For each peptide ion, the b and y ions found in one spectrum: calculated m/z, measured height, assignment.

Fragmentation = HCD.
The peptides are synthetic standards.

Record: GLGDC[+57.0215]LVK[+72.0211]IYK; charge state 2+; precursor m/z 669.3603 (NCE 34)
147.1128 (714) <y1>
171.1128 (999) <b2>
228.1343 (459) <b3>
310.1761 (662) <y2>
343.1612 (127) <b4>
423.2602 (250) <y3>
503.1919 (115) <b5>
623.3763 (436) <y4>
722.4447 (254) <y5>
835.5287 (116) <y6>

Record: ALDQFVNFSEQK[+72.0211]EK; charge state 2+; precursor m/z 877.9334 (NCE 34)
147.1128 (410) <y1>
185.1284 (597) <b2>
276.1554 (177) <y2>
300.1554 (349) <b3>
428.2140 (242) <b4>
476.2715 (487) <y3>
575.2824 (186) <b5>
604.3301 (332) <y4>
733.3727 (282) <y5>
820.4047 (700) <y6>
967.4731 (575) <y7>
1081.5160 (999) <y8>
1180.5845 (624) <y9>
1327.6528 (359) <y10>

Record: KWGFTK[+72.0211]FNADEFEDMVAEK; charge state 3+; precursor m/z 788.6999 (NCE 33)
147.1128 (999) <y1>
158.0944 (326) <b2²⁺>
276.1554 (321) <y2>
347.1925 (930) <y3>
446.2609 (218) <y4>
519.2714 (227) <b4>
576.7955 (324) <b9²⁺>
577.3014 (753) <y5>
620.3191 (302) <b5>
692.3284 (434) <y6>
820.4352 (717) <b6>
821.3710 (683) <y7>
967.5036 (488) <b7>
968.4393 (802) <y8>
1081.5465 (329) <b8>
1097.4819 (328) <y9>
1283.5460 (245) <y11>

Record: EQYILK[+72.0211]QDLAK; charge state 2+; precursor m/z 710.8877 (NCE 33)
147.1128 (300) <y1>
218.1499 (186) <y2>
258.1085 (506) <b2>
331.2340 (168) <y3>
421.1718 (272) <b3>
444.2635 (54) <y7²⁺>
446.2609 (238) <y4>
534.2559 (49) <b4>
574.3195 (386) <y5>
774.4356 (809) <y6>
887.5197 (999) <y7>
1000.6037 (474) <y8>
1163.6670 (467) <y9>

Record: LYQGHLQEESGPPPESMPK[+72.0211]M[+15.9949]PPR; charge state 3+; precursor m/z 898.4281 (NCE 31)
175.1190 (178) <y1>
277.1547 (109) <b2>
300.1505 (19) <b5²⁺>
369.2245 (376) <y3>
407.2180 (372) <y6²⁺>
472.7383 (149) <y7²⁺>
485.2431 (33) <b8²⁺>
516.2543 (63) <y8²⁺>
516.2599 (63) <y4>
549.7643 (64) <b9²⁺>
599.2936 (267) <b5>
621.7911 (15) <b11²⁺>
629.3019 (196) <y10²⁺>
670.3175 (82) <b12²⁺>
677.8283 (666) <y11²⁺>
712.3777 (535) <b6>
716.3760 (26) <y5>
726.3547 (294) <y12²⁺>
754.8654 (126) <y13²⁺>
813.4287 (775) <y6>
831.8915 (36) <b15²⁺>
840.4363 (346) <b7>
940.9278 (18) <b17²⁺>
944.4692 (87) <y7>
969.4789 (719) <b8>
1031.5012 (266) <y8>
1089.5122 (83) <b19²⁺>
1098.5215 (98) <b9>
1160.5438 (210) <y9>
1185.5535 (98) <b10>
1242.5750 (999) <b11>
1257.5966 (619) <y10>
1339.6277 (57) <b12>
1354.6494 (332) <y11>
1451.7021 (56) <y12>

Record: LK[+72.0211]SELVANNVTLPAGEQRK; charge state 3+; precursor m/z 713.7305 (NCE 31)
147.1128 (114) <y1>
201.1234 (59) <b3²⁺>
303.2139 (8) <y2>
314.2074 (504) <b2>
322.1867 (4) <b5²⁺>
371.7209 (14) <b6²⁺>
393.2169 (288) <y7²⁺>
401.2395 (63) <b3>
407.2395 (42) <b7²⁺>
431.2725 (57) <y3>
449.7589 (47) <y8²⁺>
464.2609 (17) <b8²⁺>
521.2824 (137) <b9²⁺>
530.2820 (95) <b4>
549.8170 (7) <y10²⁺>
560.3151 (13) <y4>
570.8166 (68) <b10²⁺>
606.8384 (9) <y11²⁺>
617.3365 (186) <y5>
621.3405 (40) <b11²⁺>
643.3661 (65) <b5>
663.8599 (63) <y12²⁺>
688.3737 (159) <y6>
699.3784 (118) <y13²⁺>
742.4345 (100) <b6>
748.9126 (53) <y14²⁺>
785.4265 (999) <y7>
805.4547 (28) <y15²⁺>
813.4716 (95) <b7>
898.5105 (134) <y8>
913.4919 (193) <y17²⁺>
927.5146 (49) <b8>
999.5582 (485) <y9>
1013.5500 (79) <y18²⁺>
1041.5575 (155) <b9>
1098.6266 (232) <y10>
1140.6259 (3) <b10>
1212.6696 (28) <y11>
1326.7124 (29) <y12>
1397.7495 (23) <y13>
1496.8180 (3) <y14>

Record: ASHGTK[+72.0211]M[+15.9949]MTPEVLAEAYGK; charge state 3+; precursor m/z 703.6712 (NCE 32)
147.1128 (322) <y1>
204.1343 (179) <y2>
296.1353 (192) <b3>
327.6639 (75) <b6²⁺>
353.1568 (20) <b4>
367.1976 (251) <y3>
376.2029 (29) <y7²⁺>
401.1816 (537) <b7²⁺>
425.7371 (34) <y8²⁺>
454.2045 (98) <b5>
466.7019 (21) <b8²⁺>
517.2257 (274) <b9²⁺>
538.7848 (340) <y10²⁺>
565.7521 (11) <b10²⁺>
567.2773 (110) <y5>
630.2734 (31) <b11²⁺>
638.3144 (366) <y6>
654.3206 (184) <b6>
679.8076 (57) <b12²⁺>
751.3985 (330) <y7>
771.8682 (21) <b14²⁺>
801.3560 (427) <b7>
850.4669 (344) <y8>
871.9080 (25) <b16²⁺>
932.3964 (230) <b8>
979.5095 (75) <y9>
1033.4441 (164) <b9>
1076.5623 (999) <y10>
1259.5394 (55) <b11>

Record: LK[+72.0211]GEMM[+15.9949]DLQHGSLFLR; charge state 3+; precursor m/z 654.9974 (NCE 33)
175.1190 (355) <y1>
288.2030 (231) <y2>
314.2074 (351) <b2>
371.2289 (104) <b3>
415.2376 (258) <y7²⁺>
435.2714 (142) <y3>
479.2669 (23) <y8²⁺>
500.2715 (44) <b4>
535.8089 (88) <y9²⁺>
548.3555 (76) <y4>
593.3224 (114) <y10²⁺>
635.3875 (130) <y5>
666.8401 (84) <y11²⁺>
692.4090 (912) <y6>
732.3604 (259) <y12²⁺>
796.8816 (52) <y13²⁺>
825.3923 (745) <y14²⁺>
829.4679 (999) <y7>
893.3743 (63) <b7>
925.4504 (154) <y15²⁺>
957.5265 (525) <y8>
1070.6106 (230) <y9>
1185.6375 (292) <y10>
1332.6729 (31) <y11>

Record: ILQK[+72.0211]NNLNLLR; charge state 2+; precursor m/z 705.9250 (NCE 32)
175.1190 (999) <y1>
227.1754 (386) <b2>
288.2030 (316) <y2>
355.2340 (222) <b3>
392.2216 (14) <b6²⁺>
401.2871 (221) <y3>
515.3300 (429) <y4>
555.3501 (52) <b4>
592.8409 (281) <y9²⁺>
628.4141 (178) <y5>
669.3930 (83) <b5>
742.4570 (308) <y6>
783.4359 (82) <b6>
856.4999 (871) <y7>
896.5200 (22) <b7>
1010.5629 (19) <b8>
1056.6160 (881) <y8>
1123.6470 (22) <b9>
1184.6746 (666) <y9>
1297.7587 (20) <y10>

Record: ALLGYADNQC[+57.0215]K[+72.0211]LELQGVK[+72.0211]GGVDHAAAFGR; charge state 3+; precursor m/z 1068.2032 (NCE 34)
175.1190 (177) <y1>
185.1284 (539) <b2>
232.1404 (245) <y2>
298.2125 (100) <b3>
355.2340 (188) <b4>
365.1932 (67) <y7²⁺>
379.2088 (228) <y3>
422.7067 (20) <y8²⁺>
450.2459 (278) <y4>
472.2408 (14) <y9²⁺>
500.7516 (33) <y10²⁺>
518.2973 (57) <b5>
521.2831 (339) <y5>
529.2623 (154) <y11²⁺>
589.3344 (32) <b6>
592.3202 (337) <y6>
629.3204 (247) <y12²⁺>
678.8546 (36) <y13²⁺>
704.3614 (33) <b7>
707.3653 (155) <y14²⁺>
729.3791 (891) <y7>
771.3946 (48) <y15²⁺>
827.9366 (114) <y16²⁺>
844.4060 (307) <y8>
892.4579 (124) <y17²⁺>
943.4744 (71) <y9>
946.4629 (57) <b9>
948.9999 (122) <y18²⁺>
1000.4959 (241) <y10>
1049.0580 (46) <y19²⁺>
1057.5173 (999) <y11>
1257.6334 (706) <y12>
1343.1561 (17) <y24²⁺>
1356.7019 (134) <y13>
1413.7234 (675) <y14>
1453.1985 (21) <y26²⁺>
1541.7819 (250) <y15>
1654.8660 (190) <y16>
1783.9086 (137) <y17>
1896.9927 (58) <y18>

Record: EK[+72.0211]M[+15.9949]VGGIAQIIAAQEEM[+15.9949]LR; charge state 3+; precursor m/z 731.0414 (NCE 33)
175.1190 (575) <y1>
288.2030 (167) <y2>
330.1660 (313) <b2>
402.2020 (345) <b7²⁺>
435.2384 (121) <y3>
437.7206 (460) <b8²⁺>
477.2014 (114) <b3>
501.7499 (205) <b9²⁺>
558.2919 (133) <b10²⁺>
564.2810 (257) <y4>
690.3127 (419) <b6>
693.3236 (420) <y5>
803.3968 (653) <b7>
821.3822 (436) <y6>
874.4339 (293) <b8>
892.4193 (890) <y7>
963.4564 (999) <y8>
1002.4924 (651) <b9>
1076.5405 (719) <y9>
1115.5765 (251) <b10>
1189.6245 (201) <y10>